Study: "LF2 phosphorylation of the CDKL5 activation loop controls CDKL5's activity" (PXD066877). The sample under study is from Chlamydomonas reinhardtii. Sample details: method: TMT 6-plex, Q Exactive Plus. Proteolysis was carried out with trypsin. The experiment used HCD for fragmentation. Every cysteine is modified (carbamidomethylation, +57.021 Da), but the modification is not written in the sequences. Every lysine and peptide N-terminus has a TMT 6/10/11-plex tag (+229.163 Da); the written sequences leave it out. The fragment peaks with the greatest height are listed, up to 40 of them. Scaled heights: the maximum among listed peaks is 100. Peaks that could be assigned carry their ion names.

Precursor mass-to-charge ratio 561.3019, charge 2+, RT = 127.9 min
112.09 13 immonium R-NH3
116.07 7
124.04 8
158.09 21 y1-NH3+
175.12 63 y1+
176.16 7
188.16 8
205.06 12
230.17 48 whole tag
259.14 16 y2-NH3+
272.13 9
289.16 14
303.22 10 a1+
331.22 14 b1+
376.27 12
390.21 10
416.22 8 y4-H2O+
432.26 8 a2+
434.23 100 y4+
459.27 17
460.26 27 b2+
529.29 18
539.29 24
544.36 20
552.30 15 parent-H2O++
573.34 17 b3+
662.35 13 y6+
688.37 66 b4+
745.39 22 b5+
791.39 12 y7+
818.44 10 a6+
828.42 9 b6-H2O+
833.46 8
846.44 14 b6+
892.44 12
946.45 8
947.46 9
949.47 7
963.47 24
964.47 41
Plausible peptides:
  TEIDGTTR, 99%
Modified residues: only the fixed ones | Molecular formula: C43[13C]4H81N12[15N]O18 | Theoretical neutral mass: 1120.5927 Da | Error: -3.1 ppm | Explained intensity: 65% | Cleavages seen: 7 of 7 | Protein match: Guanylate cyclase domain-containing protein (CHLRE_01g030500v5, A0A2K3E6N8) | Neutral mass: 1120.589 Da | Residues the ladder does not order: none